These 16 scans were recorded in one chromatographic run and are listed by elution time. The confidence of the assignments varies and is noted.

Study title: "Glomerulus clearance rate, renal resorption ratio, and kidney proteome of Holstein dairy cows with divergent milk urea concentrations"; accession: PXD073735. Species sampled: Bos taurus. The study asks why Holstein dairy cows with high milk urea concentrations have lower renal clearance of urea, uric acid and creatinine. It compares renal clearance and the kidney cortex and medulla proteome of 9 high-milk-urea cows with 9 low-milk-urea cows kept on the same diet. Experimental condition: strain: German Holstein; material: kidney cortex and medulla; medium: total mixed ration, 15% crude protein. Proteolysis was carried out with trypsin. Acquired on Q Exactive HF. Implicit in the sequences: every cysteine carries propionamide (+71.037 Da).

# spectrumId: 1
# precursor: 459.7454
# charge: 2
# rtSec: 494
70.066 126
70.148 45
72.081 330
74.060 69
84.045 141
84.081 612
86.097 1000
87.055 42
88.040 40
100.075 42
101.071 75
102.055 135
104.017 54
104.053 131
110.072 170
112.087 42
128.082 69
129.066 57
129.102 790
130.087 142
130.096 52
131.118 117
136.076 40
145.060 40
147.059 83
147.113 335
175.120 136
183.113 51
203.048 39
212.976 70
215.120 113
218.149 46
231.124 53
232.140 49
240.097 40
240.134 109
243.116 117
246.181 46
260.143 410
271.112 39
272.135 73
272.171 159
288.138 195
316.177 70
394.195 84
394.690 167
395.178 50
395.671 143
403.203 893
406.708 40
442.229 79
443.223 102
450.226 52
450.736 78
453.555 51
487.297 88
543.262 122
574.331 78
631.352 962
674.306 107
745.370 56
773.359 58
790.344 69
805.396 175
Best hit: LCGSSKPR
Est. probability: 99%
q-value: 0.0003
Ion assignments: 86.10 = Imm-L/I; 631.35 = y6; 403.20 = y7(2+); 84.08 = Imm-K-NH3; 260.14 = a2; 288.14 = b2; 805.40 = y7; 394.69 = y7-NH3(2+); 272.17 = y2; 175.12 = y1; 70.07 = Imm-P; 487.30 = y4; 394.20 = y7-H2O(2+); 574.33 = y5; 450.74 = precursor-H2O(2+); 316.18 = y6(2+); 112.09 = Imm-R-NH3; 145.06 = internal GS

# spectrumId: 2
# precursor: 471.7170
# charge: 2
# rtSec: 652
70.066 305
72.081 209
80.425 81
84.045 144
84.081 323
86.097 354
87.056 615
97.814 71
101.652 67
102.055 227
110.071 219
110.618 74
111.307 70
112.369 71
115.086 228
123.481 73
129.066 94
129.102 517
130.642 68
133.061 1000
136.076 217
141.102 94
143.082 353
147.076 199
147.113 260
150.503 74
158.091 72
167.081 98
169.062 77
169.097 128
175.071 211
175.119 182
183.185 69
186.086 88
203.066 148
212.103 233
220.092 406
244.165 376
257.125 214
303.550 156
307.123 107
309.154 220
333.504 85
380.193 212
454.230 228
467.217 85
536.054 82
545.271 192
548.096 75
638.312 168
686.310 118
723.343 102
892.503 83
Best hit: AANPPNASSN
Est. probability: 99%
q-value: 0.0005
Ion assignments: 133.06 = y1; 87.06 = Imm-N; 220.09 = y2; 143.08 = b2; 70.07 = Imm-P; 115.09 = a2; 309.15 = internal NPP; 257.13 = b3; 380.19 = internal ANPP; 203.07 = y2-NH3; 686.31 = y7; 307.12 = y3; 723.34 = b8

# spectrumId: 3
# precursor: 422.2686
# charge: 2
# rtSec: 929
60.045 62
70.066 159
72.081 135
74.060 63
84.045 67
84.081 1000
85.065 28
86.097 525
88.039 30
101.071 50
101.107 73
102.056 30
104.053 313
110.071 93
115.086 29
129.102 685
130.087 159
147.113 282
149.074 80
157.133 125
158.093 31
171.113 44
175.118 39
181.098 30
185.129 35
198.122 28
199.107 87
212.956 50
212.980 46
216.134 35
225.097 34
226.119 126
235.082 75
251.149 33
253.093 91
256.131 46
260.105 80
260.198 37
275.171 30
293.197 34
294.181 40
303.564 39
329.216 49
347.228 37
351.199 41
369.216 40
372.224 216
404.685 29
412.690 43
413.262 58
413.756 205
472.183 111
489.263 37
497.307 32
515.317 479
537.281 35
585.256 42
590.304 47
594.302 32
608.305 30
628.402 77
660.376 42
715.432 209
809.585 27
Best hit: KSIPASLK
Est. probability: 99%
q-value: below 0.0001
Ion assignments: 84.08 = Imm-K-NH3; 129.10 = y1-H2O; 86.10 = Imm-L/I; 515.32 = y5; 147.11 = y1; 715.43 = y7; 413.76 = precursor-NH3(2+); 130.09 = y1-NH3; 70.07 = Imm-P; 199.11 = b2-NH3; 628.40 = y6; 101.11 = a1; 60.05 = Imm-S; 413.26 = precursor-H2O(2+); 329.22 = b3; 256.13 = internal PAS; 347.23 = y3; 260.20 = y2; 216.13 = b2; 497.31 = b5; 198.12 = b2-H2O

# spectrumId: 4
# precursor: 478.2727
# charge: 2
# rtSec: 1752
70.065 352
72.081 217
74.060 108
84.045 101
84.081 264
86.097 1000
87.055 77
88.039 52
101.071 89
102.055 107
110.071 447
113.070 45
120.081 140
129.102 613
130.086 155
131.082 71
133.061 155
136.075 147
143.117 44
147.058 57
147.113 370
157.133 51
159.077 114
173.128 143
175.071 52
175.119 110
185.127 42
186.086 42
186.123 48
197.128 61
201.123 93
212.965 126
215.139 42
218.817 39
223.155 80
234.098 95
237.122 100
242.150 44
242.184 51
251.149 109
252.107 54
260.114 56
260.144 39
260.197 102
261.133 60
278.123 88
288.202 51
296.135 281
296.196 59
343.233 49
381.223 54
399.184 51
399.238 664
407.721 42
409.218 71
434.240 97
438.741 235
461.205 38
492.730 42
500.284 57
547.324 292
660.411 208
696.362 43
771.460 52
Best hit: LAHSICLK
Est. probability: 98%
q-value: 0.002
Ion assignments: 86.10 = Imm-L/I; 129.10 = y1-H2O; 110.07 = Imm-H; 147.11 = y1; 547.32 = y4; 296.14 = internal AHS; 84.08 = Imm-K-NH3; 130.09 = y1-NH3; 260.20 = y2; 434.24 = y3; 278.12 = internal AHS-H2O; 409.22 = b4; 381.22 = a4; 157.13 = a2; 242.18 = y2-H2O; 185.13 = b2

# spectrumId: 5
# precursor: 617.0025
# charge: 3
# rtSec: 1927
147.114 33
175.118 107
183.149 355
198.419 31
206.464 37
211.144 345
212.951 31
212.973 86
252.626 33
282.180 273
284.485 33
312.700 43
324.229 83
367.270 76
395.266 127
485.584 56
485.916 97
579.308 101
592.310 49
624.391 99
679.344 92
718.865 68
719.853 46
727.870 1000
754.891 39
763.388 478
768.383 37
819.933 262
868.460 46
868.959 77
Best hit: LPIAPSSSQGGTEPRPVR
Est. probability: 90%
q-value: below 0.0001
Ion assignments: 727.87 = y14(2+); 763.39 = y15(2+); 183.15 = a2; 211.14 = b2; 282.18 = internal PIA; 819.93 = y16(2+); 395.27 = b4; 175.12 = y1; 579.31 = y17(3+); 624.39 = y5; 679.34 = y13(2+); 324.23 = b3; 868.96 = y17(2+) M+1; 367.27 = a4; 718.87 = y14-H2O(2+); 592.31 = y11(2+); 868.46 = y17(2+); 312.70 = y5(2+)

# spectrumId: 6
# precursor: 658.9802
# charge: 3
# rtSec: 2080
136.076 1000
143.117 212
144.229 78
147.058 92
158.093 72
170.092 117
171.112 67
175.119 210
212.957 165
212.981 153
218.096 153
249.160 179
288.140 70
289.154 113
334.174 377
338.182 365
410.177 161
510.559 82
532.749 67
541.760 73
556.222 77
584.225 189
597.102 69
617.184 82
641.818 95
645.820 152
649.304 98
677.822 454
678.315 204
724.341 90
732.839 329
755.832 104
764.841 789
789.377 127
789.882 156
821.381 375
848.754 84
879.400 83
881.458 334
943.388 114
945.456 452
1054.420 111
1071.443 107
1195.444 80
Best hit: GLYLCGSGAHPGGGVM(ox)GAAGR
Est. probability: 90%
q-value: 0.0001
Ion assignments: 136.08 = Imm-Y; 764.84 = y17(2+); 677.82 = y16(2+); 945.46 = y11; 334.17 = b3; 821.38 = y18(2+); 881.46 = y11-CH4SO; 732.84 = y17-CH4SO(2+); 143.12 = a2; 175.12 = y1; 789.88 = y18-CH4SO(2+) M+1; 645.82 = y16-CH4SO(2+); 789.38 = y18-CH4SO(2+); 755.83 = y17-H2O(2+); 649.30 = y15(2+); 541.76 = y12(2+); 158.09 = y1-NH3; 171.11 = b2

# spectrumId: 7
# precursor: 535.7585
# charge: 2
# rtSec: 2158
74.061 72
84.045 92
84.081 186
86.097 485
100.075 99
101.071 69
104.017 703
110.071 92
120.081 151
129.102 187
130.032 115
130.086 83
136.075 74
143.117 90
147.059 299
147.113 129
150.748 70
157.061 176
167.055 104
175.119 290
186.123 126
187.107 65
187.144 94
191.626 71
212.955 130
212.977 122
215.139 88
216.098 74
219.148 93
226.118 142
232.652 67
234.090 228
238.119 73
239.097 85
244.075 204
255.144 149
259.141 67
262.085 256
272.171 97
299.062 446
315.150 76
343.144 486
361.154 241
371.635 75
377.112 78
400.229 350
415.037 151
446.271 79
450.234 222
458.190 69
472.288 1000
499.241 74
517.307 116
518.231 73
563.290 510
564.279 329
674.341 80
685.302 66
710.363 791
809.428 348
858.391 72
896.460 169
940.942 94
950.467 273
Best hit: CSVFYGAPR
Est. probability: 99%
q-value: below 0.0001
Ion assignments: 710.36 = y6; 563.29 = y5; 343.14 = b3-H2O; 400.23 = y4; 809.43 = y7; 147.06 = a1; 175.12 = y1; 262.09 = b2; 361.15 = b3; 234.09 = a2; 244.08 = b2-H2O; 896.46 = y8; 120.08 = Imm-F; 255.14 = y2-NH3; 226.12 = internal GAP; 272.17 = y2; 136.08 = Imm-Y

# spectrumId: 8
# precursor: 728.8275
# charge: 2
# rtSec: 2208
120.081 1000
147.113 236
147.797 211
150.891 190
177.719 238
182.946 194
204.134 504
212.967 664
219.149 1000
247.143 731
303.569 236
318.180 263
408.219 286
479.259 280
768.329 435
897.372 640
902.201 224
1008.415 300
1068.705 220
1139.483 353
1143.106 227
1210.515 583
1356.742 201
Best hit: VFANQEDCAGFGK
Est. probability: 99%
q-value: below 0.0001
Ion assignments: 120.08 = Imm-F; 219.15 = a2; 247.14 = b2; 897.37 = y8; 1210.52 = y11; 204.13 = y2; 768.33 = y7; 1139.48 = y10; 1008.42 = y9-NH3; 408.22 = y4; 479.26 = y5; 318.18 = b3; 147.11 = y1

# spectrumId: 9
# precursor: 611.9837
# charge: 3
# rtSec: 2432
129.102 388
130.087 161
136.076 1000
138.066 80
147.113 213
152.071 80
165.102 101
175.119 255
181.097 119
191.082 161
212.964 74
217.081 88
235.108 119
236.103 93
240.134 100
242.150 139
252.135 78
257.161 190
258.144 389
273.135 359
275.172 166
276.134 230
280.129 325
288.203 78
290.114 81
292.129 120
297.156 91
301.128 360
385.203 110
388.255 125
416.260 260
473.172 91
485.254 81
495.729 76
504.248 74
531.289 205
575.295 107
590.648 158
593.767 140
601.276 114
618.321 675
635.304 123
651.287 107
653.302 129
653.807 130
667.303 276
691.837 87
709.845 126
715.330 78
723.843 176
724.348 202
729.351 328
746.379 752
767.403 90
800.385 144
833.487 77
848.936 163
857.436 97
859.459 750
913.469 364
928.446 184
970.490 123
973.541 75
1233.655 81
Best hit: HYGDKPVGM(ox)GGAFIIQK
Est. probability: 99%
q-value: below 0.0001
Ion assignments: 136.08 = Imm-Y; 258.14 = y2-NH3; 129.10 = y1-H2O; 301.13 = b2; 273.14 = a2; 667.30 = b13(2+); 276.13 = internal GAF; 147.11 = y1; 724.35 = b14(2+) M+1; 257.16 = y2-H2O; 723.84 = b14(2+); 275.17 = y2; 848.94 = y16(2+); 130.09 = y1-NH3; 590.65 = precursor-CH4SO(3+); 593.77 = b12(2+); 388.26 = y3; 601.28 = b5; 473.17 = b4; 767.40 = y15(2+); 1233.66 = y12; 715.33 = b14-NH3(2+); 833.49 = y8; 973.54 = y10-CH4SO

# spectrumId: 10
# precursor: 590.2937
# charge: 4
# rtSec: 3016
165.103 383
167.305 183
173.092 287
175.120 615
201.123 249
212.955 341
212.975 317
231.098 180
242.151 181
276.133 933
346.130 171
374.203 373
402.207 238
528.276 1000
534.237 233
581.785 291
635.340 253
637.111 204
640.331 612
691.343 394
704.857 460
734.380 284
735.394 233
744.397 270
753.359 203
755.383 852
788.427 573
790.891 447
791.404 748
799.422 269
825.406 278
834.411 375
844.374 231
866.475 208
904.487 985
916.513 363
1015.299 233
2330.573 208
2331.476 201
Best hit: KGSTPGYSATEDTFKDTANLVR
Est. probability: 90%
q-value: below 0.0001
Ion assignments: 528.28 = b6; 755.38 = y13(2+); 175.12 = y1; 640.33 = y11(2+); 788.43 = y7; 704.86 = y12(2+); 790.89 = y14(2+); 691.34 = b7; 834.41 = y15(2+); 374.20 = b4; 916.51 = y8; 173.09 = internal AT; 825.41 = y15-H2O(2+); 231.10 = internal TE

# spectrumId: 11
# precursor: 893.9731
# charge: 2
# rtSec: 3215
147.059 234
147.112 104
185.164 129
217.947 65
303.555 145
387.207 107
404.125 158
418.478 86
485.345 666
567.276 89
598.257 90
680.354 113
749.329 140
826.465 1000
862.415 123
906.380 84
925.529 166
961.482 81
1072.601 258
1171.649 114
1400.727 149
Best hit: VLCGGDVFVPEDPKLK
Est. probability: 90%
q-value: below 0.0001
Ion assignments: 826.47 = y7; 485.35 = y4; 1072.60 = y9; 925.53 = y8; 404.13 = internal CGGD; 1400.73 = y13; 185.16 = a2; 862.42 = b8; 1171.65 = y10; 387.21 = b3; 147.11 = y1; 598.26 = b6-H2O; 567.28 = internal PEDPK; 961.48 = b9

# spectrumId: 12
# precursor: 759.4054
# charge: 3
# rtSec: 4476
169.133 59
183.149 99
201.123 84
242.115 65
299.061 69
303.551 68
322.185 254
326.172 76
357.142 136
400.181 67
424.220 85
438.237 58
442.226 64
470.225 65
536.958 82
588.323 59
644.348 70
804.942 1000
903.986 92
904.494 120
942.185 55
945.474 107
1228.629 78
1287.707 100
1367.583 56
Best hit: DSGPLPTPPGVSLLGEPPKDFR
Est. probability: 60%
Other candidates: other (40%)
Ion assignments: 804.94 = y15(2+); 322.19 = y2; 357.14 = b4; 904.49 = y17(2+) M+1; 945.47 = y8; 903.99 = y17(2+); 201.12 = internal SL; 644.35 = y5-H2O; 242.12 = internal SGP; 470.23 = b5; 442.23 = a5; 438.24 = internal PPKD

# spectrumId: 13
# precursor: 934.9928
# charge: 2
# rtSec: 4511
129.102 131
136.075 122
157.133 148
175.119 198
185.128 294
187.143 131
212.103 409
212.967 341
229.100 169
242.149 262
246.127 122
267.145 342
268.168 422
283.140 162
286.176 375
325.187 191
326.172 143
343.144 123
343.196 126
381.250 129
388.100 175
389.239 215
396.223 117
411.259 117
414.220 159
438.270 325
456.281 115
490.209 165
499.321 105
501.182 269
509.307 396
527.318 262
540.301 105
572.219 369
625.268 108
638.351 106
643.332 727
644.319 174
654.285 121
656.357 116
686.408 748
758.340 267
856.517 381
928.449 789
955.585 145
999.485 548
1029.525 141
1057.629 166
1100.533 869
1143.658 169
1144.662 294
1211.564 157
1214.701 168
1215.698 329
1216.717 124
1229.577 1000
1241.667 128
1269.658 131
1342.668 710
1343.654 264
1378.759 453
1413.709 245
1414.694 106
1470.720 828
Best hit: LATLGALETAGIDGYTFR
Est. probability: 99%
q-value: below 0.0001
Ion assignments: 1229.58 = y11; 1100.53 = y10; 1470.72 = y14; 928.45 = y8; 1342.67 = y12; 999.49 = y9; 268.17 = b3-H2O; 509.31 = b6-H2O; 286.18 = b3; 438.27 = b5-H2O; 185.13 = b2; 758.34 = y6; 242.15 = internal LGA; 527.32 = b6; 1413.71 = y13; 175.12 = y1; 1211.56 = y11-H2O; 157.13 = a2; 381.25 = b4-H2O; 343.20 = internal ATLG; 136.08 = Imm-Y; 456.28 = b5; 499.32 = a6
Probable second peptide in the scan: GGPMFYASTVGLPTVLEK (2+), giving 212.10 = b3; 343.14 = b4; 389.24 = y3; 490.21 = b5; 686.41 = y6; 856.52 = y8; 955.59 = y9; 1143.66 = y11; 1214.70 = y12

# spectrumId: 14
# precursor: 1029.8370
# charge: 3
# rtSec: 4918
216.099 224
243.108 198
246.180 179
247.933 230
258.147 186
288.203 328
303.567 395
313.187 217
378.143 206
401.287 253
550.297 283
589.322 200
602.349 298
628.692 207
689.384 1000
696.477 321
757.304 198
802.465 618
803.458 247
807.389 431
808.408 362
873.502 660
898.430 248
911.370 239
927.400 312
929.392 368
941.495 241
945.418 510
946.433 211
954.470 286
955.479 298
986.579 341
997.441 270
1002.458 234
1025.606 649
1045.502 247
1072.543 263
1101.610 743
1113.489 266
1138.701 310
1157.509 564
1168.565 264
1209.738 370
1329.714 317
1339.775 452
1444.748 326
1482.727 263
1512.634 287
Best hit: LSQSGEVDEPAGTDSGLDDLDLALSNLEVK
Est. probability: 90%
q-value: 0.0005
Ion assignments: 689.38 = y6; 1101.61 = y10; 873.50 = y8; 802.47 = y7; 945.42 = b9; 986.58 = y9; 1444.75 = y13; 1329.71 = y12; 927.40 = b9-H2O; 602.35 = y5; 1512.63 = b16-H2O; 246.18 = y2

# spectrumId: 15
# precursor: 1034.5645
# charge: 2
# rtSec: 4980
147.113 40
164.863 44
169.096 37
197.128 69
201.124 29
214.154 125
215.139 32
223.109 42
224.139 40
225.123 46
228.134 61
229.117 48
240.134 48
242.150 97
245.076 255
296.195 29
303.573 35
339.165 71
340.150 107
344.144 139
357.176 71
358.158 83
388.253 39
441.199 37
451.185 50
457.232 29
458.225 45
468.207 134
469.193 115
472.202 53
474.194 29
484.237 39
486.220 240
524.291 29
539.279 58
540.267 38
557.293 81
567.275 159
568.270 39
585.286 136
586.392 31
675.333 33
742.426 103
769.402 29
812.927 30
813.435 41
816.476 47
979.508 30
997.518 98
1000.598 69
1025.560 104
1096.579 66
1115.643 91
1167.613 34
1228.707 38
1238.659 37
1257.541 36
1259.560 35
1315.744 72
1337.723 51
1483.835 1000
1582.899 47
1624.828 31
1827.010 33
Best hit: QLDEVPASIDALTEVVAAVK
Est. probability: 99%
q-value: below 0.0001
Ion assignments: 1483.84 = y15; 245.08 = internal DE; 486.22 = b4; 567.28 = b5-H2O; 344.14 = internal DEV; 585.29 = b5; 468.21 = b4-H2O; 214.15 = a2; 469.19 = b4-NH3; 340.15 = b3-NH3; 1025.56 = precursor-H2O(2+); 742.43 = y15(2+); 242.15 = b2; 1115.64 = y11; 358.16 = internal LDE; 557.29 = a5; 1315.74 = y13; 357.18 = b3; 339.17 = b3-H2O; 197.13 = internal VP; 1000.60 = y10; 229.12 = internal LD; 1582.90 = y16; 816.48 = y8; 225.12 = b2-NH3; 458.23 = a4; 224.14 = b2-H2O; 147.11 = y1; 388.25 = y4; 484.24 = internal PASID; 1228.71 = y12; 441.20 = internal DEVP; 169.10 = internal PA; 215.14 = internal LT; 586.39 = y6; 201.12 = internal SI; 457.23 = internal LDEV

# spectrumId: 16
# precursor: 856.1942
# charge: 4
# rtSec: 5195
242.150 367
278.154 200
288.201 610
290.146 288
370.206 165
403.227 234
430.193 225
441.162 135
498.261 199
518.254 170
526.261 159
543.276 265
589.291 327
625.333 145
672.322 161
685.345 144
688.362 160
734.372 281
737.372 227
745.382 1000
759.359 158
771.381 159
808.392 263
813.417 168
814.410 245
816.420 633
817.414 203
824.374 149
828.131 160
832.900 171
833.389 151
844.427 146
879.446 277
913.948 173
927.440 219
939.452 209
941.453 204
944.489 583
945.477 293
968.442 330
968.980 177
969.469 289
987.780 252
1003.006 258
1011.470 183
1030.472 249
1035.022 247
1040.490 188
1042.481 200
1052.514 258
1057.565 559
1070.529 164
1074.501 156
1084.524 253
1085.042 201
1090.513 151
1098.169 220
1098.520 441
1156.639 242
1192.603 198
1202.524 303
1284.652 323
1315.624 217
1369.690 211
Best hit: GSDVALEVMDNALLALQGPTAAQVLQAGVADDLR
Est. probability: 90%
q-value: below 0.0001
Ion assignments: 745.38 = y7; 816.42 = y8; 288.20 = y2; 944.49 = y9; 1057.57 = y10; 589.29 = y5; 1202.52 = b12; 543.28 = b6; 1156.64 = y11; 403.23 = y3; 430.19 = b5; 927.44 = y9-NH3; 1315.62 = b13; 518.25 = y4; 370.21 = internal ALQG; 672.32 = b7; 688.36 = y6; 771.38 = b8